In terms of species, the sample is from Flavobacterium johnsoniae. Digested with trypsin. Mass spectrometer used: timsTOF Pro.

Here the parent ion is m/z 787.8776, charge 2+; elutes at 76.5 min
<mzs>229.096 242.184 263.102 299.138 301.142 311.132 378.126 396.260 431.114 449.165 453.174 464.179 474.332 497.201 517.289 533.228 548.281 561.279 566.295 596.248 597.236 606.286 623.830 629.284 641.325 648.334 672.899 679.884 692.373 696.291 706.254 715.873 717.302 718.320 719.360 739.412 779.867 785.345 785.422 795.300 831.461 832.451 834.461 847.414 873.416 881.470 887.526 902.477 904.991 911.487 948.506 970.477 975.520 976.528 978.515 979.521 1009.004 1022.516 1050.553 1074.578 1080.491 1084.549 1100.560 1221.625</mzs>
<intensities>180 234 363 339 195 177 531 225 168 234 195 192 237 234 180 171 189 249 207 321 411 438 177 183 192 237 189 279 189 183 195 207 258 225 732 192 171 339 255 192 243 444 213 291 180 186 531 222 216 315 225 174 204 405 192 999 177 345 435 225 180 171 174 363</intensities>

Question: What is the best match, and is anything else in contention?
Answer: FDDFAFIIDSQTR (confidence 99%)

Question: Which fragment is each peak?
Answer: 979.521 y8, 719.360 y6, 378.126 b3, 832.451 y7, 606.286 y5, 1050.553 y9, 263.102 b2, 449.165 int. DDFA

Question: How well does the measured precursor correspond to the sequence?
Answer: We calculate m/z 787.8779, so the error is -0.4 ppm.

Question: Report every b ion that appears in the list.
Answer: b2 and b3.

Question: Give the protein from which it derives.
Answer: OmpA/MotB domain protein (Fjoh_3950, A5FCV5), residues 389 to 401.

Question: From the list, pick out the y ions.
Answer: y5, y6, y7, y8 and y9.